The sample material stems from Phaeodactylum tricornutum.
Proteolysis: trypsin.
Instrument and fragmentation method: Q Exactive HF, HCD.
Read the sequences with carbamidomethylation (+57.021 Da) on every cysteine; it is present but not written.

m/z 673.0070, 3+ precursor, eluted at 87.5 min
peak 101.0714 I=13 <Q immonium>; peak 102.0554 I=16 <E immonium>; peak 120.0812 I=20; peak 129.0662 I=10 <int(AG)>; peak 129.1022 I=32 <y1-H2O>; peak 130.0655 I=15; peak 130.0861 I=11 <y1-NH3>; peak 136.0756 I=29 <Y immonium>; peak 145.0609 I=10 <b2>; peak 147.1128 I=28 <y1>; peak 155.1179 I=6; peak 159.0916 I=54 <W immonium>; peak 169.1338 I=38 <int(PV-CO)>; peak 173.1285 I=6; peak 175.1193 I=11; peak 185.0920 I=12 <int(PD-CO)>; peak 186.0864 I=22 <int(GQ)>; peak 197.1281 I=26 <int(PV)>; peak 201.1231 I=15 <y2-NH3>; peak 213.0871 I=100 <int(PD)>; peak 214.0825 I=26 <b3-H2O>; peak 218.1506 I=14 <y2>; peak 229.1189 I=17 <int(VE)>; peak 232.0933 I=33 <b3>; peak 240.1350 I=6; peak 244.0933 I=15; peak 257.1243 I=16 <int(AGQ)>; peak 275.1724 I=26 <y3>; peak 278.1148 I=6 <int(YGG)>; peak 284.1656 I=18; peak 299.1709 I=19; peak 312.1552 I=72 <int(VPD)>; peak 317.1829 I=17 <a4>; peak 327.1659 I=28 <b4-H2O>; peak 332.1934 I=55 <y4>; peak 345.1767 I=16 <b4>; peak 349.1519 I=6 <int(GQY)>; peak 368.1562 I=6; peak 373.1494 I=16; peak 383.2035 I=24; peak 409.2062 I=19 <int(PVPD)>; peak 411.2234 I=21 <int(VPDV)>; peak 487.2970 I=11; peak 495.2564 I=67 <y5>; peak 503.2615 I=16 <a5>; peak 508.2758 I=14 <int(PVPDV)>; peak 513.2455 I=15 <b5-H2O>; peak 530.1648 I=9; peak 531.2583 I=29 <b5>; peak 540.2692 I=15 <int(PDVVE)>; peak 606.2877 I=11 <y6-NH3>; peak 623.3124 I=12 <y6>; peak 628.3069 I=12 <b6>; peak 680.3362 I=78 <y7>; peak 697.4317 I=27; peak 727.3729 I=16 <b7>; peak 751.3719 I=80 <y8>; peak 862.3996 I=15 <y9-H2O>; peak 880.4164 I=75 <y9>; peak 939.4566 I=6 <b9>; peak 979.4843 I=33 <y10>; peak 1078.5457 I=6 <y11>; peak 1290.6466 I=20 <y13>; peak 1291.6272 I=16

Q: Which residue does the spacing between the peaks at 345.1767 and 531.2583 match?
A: A residue mass of 186.0793, that of tryptophan (W), matches the observed gap of 186.0816.

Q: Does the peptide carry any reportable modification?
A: No, none.

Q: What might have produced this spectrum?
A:
1. SGSIWPVPDVVEAGQYGGAK [near certain]

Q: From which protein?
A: Uncharacterized protein (PHATR_43939, B5Y4U4), residues 214 to 233.

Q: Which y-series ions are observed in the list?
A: y1, y2, y3, y4, y5, y6, y7, y8, y9, y10, y11 and y13.